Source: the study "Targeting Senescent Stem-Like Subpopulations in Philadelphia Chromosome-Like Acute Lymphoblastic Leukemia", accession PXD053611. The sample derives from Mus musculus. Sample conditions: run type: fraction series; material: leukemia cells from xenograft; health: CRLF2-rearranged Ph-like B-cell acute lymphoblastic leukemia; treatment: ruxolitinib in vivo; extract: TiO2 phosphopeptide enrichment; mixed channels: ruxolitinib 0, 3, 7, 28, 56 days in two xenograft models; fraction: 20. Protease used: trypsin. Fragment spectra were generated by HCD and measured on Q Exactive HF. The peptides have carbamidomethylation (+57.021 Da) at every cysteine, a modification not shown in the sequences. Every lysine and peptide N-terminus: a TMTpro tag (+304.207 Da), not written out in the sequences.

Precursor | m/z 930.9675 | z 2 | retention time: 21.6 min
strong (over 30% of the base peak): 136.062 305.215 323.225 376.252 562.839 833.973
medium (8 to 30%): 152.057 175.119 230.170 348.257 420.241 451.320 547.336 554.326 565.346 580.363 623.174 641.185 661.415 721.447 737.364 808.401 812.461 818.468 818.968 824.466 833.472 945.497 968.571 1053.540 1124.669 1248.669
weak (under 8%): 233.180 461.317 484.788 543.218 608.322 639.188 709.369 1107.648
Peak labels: {"y1 +K": 451.320, "y2 +E": 580.363, "y7": 1053.540, "b1 +D": 420.241, "b3 +TS": 608.322, "b4 +E": 737.364, "b5 +A": 808.401, "a4": 709.369, "cleaved tag": 305.215}
Top candidate: DTSEAPSSSDEK (confidence 0.90)
Molecular formula: C64[13C]14H127N15[15N]4O32
Matched intensity: 21%
Backbone bonds with an ion: 6 of 11
Species: Mus musculus